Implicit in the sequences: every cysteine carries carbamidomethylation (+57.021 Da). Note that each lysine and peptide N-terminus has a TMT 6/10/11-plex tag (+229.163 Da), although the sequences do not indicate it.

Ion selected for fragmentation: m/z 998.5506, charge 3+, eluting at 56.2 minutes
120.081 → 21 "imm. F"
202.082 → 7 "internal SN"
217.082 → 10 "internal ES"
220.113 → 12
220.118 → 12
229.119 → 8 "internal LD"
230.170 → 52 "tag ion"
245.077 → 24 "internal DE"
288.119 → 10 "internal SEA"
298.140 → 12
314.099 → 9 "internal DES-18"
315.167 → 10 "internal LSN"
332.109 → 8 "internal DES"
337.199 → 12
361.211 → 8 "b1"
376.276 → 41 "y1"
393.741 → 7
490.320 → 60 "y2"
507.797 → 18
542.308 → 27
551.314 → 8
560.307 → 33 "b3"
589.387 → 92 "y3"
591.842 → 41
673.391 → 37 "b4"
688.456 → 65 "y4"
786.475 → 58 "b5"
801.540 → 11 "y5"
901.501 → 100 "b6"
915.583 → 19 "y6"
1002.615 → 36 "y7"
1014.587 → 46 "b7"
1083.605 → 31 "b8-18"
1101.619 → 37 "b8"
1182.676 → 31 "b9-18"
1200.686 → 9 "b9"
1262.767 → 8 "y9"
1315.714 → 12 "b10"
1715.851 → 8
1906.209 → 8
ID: MAQLLDLSVDESEAFLSNLVVNK
How sure: near certain
Elemental formula: C127[13C]8H223N29[15N]2O42S; Error: +3.4 ppm; Source protein: 26S proteasome non-ATPase regulatory subunit 12 (PSMD12, O00232); Residues: 378-400; Measured neutral mass: 2992.630 Da; Order not fixed by the main ion series: A2-Q3, E11-A14, F15-L16

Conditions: Taxonomy: Homo sapiens. Peptides were generated by digestion with trypsin. Acquired with HCD fragmentation.